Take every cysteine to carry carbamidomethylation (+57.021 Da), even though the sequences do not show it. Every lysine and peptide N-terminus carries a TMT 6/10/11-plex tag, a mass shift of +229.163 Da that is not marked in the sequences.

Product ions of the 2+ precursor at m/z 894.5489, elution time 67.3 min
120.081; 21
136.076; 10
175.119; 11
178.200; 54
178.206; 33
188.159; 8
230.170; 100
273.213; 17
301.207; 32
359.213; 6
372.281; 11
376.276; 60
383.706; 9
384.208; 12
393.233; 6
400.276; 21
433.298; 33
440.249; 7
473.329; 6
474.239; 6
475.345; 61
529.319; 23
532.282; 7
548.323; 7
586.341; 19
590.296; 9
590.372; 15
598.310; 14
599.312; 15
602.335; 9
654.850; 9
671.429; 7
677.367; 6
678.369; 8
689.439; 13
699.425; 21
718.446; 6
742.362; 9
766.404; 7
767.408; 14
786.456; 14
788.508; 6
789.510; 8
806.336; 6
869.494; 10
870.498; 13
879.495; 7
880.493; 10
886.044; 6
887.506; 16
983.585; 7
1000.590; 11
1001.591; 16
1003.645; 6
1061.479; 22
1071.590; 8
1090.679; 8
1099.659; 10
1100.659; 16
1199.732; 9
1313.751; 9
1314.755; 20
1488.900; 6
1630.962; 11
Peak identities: 376.28 y1, 475.35 y2, 590.37 y3, 689.44 y4, 788.51 y5, 301.21 b1, 400.28 b2, 529.32 b3, 586.34 b4, 699.43 b5, 786.46 b6, 887.51 b7, 1000.59 b8, 1099.66 b9, 1313.75 b11, 671.43 y4-H2O, 869.49 b7-H2O, 273.21 a1, 372.28 a2, 230.17 whole tag
Interpretation: AVEGLSTLVVDVK, probability 0.99
Theoretical neutral mass: 1787.0810 Da
Precursor mass error: +1.3 ppm
Bond coverage: 12 of 12
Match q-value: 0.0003
Protein: Thymidine phosphorylase (Tymp, Q99N42)
Taxon: Mus musculus
Neutral mass: 1787.083 Da
Stretches of unproven order: none

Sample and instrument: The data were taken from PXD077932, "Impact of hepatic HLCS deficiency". The sample was sourced from Mus musculus. The sample: run type: fraction series; material: liver; genotype: Hlcs floxed; time: 24 h fasted; tmt mix: eGFP-injected control and iCre-injected Hlcs liver knockout; fraction: 8. Proteins were subjected to digestion with trypsin. Note that the data were acquired on Orbitrap Fusion Lumos with HCD fragmentation.